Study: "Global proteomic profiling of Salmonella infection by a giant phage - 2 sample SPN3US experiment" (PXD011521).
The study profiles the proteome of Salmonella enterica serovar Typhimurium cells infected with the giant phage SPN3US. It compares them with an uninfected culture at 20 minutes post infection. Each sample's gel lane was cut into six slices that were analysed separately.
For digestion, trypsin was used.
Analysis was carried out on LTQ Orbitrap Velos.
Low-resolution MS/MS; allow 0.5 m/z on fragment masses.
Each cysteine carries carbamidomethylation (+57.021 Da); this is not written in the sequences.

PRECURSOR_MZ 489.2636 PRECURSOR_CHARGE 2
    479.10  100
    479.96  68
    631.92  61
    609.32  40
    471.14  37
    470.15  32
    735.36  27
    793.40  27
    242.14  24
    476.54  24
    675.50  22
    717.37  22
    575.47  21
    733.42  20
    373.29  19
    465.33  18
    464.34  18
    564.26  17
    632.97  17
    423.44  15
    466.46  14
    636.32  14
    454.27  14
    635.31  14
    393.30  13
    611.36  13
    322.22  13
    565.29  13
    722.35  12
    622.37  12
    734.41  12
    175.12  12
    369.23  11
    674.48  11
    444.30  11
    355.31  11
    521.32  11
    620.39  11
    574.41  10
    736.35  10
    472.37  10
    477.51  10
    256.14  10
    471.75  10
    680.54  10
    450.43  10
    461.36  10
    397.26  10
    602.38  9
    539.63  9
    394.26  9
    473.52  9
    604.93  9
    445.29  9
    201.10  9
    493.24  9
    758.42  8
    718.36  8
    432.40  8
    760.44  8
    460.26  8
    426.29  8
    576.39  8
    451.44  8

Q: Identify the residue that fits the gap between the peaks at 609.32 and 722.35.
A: The interval measures 113.03 and matches leucine or isoleucine (L/I), residue mass 113.08.

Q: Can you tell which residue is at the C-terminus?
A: Arginine (R).

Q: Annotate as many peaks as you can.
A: 175.12 = y1; 256.14 = b3; 369.23 = b4; 609.32 = y4; 722.35 = y5; 793.40 = y6

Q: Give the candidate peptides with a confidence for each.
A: ALALWM(ox)TR (high)